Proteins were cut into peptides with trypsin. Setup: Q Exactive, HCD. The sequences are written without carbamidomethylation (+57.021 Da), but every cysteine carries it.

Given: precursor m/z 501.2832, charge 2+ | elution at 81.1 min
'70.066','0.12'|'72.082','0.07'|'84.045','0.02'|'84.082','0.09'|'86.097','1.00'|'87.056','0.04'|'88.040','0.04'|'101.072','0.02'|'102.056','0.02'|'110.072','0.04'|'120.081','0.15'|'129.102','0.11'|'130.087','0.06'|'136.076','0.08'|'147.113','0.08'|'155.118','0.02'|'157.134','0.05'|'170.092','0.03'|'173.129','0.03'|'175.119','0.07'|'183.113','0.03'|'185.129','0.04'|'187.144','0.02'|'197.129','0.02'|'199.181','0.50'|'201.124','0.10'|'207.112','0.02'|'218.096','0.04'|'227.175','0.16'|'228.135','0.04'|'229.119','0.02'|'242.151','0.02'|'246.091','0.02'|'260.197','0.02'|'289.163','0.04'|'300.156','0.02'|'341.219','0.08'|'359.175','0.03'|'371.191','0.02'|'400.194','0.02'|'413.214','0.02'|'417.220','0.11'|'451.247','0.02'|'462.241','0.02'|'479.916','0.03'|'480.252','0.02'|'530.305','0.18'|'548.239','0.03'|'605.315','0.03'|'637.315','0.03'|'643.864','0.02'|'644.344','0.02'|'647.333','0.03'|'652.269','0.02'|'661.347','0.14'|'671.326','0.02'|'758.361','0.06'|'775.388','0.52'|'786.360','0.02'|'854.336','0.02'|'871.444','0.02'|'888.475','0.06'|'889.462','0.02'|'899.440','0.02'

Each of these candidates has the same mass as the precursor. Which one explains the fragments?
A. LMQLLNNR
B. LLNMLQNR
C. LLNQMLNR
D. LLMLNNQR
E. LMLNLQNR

The answer is LLNMLQNR, option B. b and y ions matched: 3 for A, 9 for B, 7 for C, 6 for D and 6 for E.

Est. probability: 99%
Ion assignments:
- immonium Q-NH3, 84.05
- immonium L/I, 86.10
- immonium N, 87.06
- immonium Q, 101.07
- y1, 175.12
- a2, 199.18
- int NM-CO, 218.10
- b2, 227.18
- int LN, 228.14
- int LQ, 242.15
- int NM, 246.09
- y2, 289.16
- b3, 341.22
- int LNM, 359.18
- y3-NH3, 400.19
- y3, 417.22
- y4, 530.31
- y5, 661.35
- y6-NH3, 758.36
- y6, 775.39
- y7-NH3, 871.44
- y7, 888.48